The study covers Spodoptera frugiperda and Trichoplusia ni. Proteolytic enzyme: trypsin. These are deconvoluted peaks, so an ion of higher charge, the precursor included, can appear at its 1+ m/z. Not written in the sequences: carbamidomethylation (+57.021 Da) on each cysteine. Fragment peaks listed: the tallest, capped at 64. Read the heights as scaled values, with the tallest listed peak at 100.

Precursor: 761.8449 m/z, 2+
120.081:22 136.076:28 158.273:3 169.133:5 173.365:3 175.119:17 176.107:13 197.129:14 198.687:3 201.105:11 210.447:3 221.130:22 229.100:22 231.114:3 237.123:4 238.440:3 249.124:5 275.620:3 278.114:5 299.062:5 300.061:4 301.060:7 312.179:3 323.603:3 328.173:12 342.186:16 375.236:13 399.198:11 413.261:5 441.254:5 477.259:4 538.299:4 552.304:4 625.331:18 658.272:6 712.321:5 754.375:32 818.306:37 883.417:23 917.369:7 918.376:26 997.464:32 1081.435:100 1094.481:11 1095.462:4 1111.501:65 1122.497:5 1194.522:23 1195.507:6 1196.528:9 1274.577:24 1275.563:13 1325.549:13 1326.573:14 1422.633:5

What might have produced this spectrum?
* FTYNNEESYSIR (almost certain, 99%)

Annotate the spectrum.
y9 = 1111.501; y6 = 754.375; y8 = 997.464; immonium Y = 136.076; y10 = 1274.577; y7 = 883.417; a2 = 221.130; immonium F = 120.081; y5 = 625.331; y1 = 175.119; y3 = 375.236; y9-NH3 = 1094.481; int. YN = 278.114; b2 = 249.124; y4 = 538.299; b2-H2O = 231.114

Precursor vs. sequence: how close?
By calculation the m/z is 761.8441, which means an error of +1.1 ppm.